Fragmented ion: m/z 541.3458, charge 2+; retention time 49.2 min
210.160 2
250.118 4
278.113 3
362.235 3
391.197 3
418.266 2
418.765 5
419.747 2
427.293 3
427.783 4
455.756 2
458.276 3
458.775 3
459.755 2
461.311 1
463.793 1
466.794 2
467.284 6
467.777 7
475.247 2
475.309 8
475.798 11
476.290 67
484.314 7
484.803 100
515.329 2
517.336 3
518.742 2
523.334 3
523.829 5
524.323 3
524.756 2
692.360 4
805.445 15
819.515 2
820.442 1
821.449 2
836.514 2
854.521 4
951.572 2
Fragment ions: 515.33 is y4+; 484.80 is y8++; 362.24 is b6++; 951.57 is b8+; 476.29 is b8++; 854.52 is y7-NH3+; 475.80 is y8-H2O++; 819.52 is b7-NH3+; 467.28 is b8-H2O++; 467.78 is b8-NH3++
Peptide call: IPSLRRLDL-(amid) (confidence 0.98)
Mods: amidation on the C-terminus; Formula: C48H88N16O12; Backbone bonds with an ion: 4 of 8; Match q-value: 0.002; Source protein: Leucine-rich repeat-containing protein 4C (LRRC4C, Q9HCJ2); Location: 171-179; Observed mass: 1080.677 Da; Residues the ladder does not order: P2-R5, L7-D8

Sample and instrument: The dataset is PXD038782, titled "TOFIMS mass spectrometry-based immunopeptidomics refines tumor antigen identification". Material from Homo sapiens was analysed. Conditions of this sample: extract: HLA ligand immunoaffinity purification; method: Orbitrap Fusion Lumos DDA. The peptides were analyzed without enzymatic digestion. Which fragmentation method? CID.